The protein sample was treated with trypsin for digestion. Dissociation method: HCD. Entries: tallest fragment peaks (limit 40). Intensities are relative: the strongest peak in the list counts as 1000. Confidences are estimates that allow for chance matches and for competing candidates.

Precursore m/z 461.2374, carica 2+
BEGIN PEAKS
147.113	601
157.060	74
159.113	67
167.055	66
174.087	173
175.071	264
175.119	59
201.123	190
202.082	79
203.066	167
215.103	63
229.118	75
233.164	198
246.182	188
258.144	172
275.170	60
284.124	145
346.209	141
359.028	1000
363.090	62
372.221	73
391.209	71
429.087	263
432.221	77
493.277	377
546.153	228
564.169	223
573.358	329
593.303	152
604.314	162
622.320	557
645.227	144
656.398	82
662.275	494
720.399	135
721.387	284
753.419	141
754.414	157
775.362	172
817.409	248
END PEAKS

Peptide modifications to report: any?
Yes, the peptide is modified: oxidation on M3.

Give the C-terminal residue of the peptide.
Lysine, symbol K.

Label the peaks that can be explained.
147.11,y1 +K
246.18,y2 +V
573.36,y5 +LDV
720.40,y6 +M(ox)
202.08,b2 +NS
775.36,b7
656.40,y6-CH4SO
174.09,a2

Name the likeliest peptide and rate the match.
NSM(ox)LDVVK
Certainty: fairly high
Further peaks fit a co-eluting peptide: DSVEFAQK (2+), giving b2 203.07, y2 275.17, y3 346.21, y4 493.28, y5 622.32, y6 721.39